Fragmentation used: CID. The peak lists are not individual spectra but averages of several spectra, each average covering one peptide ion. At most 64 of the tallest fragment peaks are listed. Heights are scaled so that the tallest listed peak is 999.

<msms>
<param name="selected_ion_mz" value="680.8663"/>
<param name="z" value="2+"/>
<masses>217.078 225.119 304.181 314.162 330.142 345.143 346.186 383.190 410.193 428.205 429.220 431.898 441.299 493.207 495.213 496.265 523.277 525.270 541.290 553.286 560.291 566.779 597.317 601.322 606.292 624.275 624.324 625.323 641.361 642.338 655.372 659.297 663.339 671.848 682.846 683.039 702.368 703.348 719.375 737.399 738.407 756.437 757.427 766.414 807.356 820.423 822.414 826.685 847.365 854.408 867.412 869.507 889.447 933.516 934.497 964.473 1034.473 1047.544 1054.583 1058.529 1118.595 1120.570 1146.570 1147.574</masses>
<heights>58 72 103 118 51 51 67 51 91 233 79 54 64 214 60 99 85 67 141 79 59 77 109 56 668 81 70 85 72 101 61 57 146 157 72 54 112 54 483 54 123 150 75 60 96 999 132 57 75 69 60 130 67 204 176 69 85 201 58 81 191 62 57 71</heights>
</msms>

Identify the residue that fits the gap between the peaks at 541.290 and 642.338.
Taking the difference yields 101.048, in agreement with threonine (T), residue mass 101.048.

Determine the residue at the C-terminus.
Arginine (R).

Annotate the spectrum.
[(346.186, "y3 +GNR"), (493.207, "y4 +M[Oxidation]"), (606.292, "y5 +I"), (719.375, "y6 +L"), (820.423, "y7 +T"), (933.516, "y8 +L"), (1047.544, "y9 +N"), (1118.595, "y10 +A"), (314.162, "b3 +ELA"), (428.205, "b4 +N"), (541.290, "b5 +L"), (642.338, "b6 +T"), (429.220, "y4-CH4SO"), (655.372, "y6-CH4SO"), (702.368, "y6-NH3"), (869.507, "y8-CH4SO"), (1054.583, "y10-CH4SO"), (225.119, "b2-H2O"), (410.193, "b4-H2O"), (523.277, "b5-H2O"), (624.324, "b6-H2O"), (625.323, "b6-NH3"), (737.399, "b7-H2O"), (738.407, "b7-NH3"), (671.848, "prec-H2O++"), (441.299, "internal LTLI")]

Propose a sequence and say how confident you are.
ELANLTLIM[Oxidation]GNR
Estimated confidence: high, 99%

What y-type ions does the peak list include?
y3, y4, y5, y6, y7, y8, y9 and y10.

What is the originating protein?
Sucrose-phosphate synthase (SPS, P31927), residues 518 to 529.

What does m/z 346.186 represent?
The identity of the m/z 346.186 peak is y3: the last 3 residues (GNR), charge 1+.

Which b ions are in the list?
b3, b4, b5 and b6.